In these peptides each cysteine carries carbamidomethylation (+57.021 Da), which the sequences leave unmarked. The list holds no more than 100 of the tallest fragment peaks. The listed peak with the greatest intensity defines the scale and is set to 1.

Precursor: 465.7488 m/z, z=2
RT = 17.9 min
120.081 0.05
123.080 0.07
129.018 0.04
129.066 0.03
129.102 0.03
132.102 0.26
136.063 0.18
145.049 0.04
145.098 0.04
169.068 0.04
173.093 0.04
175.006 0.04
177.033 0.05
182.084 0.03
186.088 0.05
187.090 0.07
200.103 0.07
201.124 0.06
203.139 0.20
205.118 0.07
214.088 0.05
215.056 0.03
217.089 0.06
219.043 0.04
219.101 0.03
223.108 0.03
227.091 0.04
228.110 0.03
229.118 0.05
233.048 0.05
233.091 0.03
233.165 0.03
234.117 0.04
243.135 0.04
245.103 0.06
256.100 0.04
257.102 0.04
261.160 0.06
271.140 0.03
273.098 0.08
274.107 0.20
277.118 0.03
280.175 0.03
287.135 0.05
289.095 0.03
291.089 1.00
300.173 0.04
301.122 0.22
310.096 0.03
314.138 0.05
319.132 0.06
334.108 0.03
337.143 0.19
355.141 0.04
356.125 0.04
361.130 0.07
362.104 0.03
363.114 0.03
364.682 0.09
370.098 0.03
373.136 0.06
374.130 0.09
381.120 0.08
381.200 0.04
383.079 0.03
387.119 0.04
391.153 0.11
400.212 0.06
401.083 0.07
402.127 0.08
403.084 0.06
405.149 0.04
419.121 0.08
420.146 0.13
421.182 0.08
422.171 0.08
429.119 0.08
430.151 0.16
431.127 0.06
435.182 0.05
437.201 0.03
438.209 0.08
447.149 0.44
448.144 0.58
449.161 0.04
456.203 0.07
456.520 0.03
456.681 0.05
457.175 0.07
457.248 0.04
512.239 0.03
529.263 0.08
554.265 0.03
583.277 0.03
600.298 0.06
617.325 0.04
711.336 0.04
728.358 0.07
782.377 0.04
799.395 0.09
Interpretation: TANLEAQAL - medium, 65% / SLAQEAQAL - very low, 15% / ANLTEAQAL - very low, 5%
Ion assignments for the first candidate: 132.10: y1, 203.14: y2, 173.09: b2, 287.14: b3, 529.26: b5, 600.30: b6, 728.36: b7, 799.40: b8, 512.24: b5-NH3, 583.28: b6-NH3, 711.34: b7-NH3, 145.10: a2

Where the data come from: The biological source of the sample is Homo sapiens. Recorded for this sample: strain: A375; material: melanoma cells; genotype: wild type; extract: MHC class I immunopeptides (mild acid elution); method: Orbitrap Astral, data dependent acquisition. Undigested sample; no protease applied. Fragmentation used: HCD.